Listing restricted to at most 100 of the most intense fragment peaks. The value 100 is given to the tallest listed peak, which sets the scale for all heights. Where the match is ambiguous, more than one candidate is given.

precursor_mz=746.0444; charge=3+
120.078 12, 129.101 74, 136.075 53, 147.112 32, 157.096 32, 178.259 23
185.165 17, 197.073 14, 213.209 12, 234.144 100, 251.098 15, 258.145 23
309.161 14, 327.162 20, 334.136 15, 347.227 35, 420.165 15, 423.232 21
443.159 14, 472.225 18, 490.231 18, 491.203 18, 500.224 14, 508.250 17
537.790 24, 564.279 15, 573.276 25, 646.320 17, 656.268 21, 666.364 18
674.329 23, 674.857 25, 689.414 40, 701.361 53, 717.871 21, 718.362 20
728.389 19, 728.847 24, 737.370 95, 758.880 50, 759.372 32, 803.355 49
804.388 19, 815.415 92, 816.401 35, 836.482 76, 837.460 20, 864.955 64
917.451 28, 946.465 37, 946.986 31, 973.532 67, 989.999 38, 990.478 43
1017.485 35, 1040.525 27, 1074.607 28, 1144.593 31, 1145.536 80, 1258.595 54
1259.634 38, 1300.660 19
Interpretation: GVTSYVIDTGVNINHKDFEK [very strong, 99%]
Theoretical neutral mass: 2235.1172 Da
Precursor mass error: -2.6 ppm
Share of listed intensity explained: 37%
Cleavages seen: 12 of 19
Residues the ladder does not order: G1-V2, G10-V11, N12-I13, N14-D17, F18-E19
Annotation:
ion	m/z
y14++	815.415
a2+	129.101
y15++	864.955
Imm-Y	136.075
y12++	701.361
y13++	758.880
y17++	989.999
y16++	946.465
y1+	147.112
b2+	157.096
y9+	1144.593
y7+	917.451
y18++	1040.525
b3+	258.145
y3+	423.232
b4-H2O+	327.162
y11+	1300.660
b5-H2O+	490.231
b5+	508.250
y9-NH3++	564.279
Imm-F	120.078

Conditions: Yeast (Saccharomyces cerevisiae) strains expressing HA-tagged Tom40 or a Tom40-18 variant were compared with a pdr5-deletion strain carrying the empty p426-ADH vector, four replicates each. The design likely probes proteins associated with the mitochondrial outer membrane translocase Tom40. Sample conditions: organism: Saccharomyces cerevisiae. Digest: trypsin. Tandem mass spectra were obtained by HCD.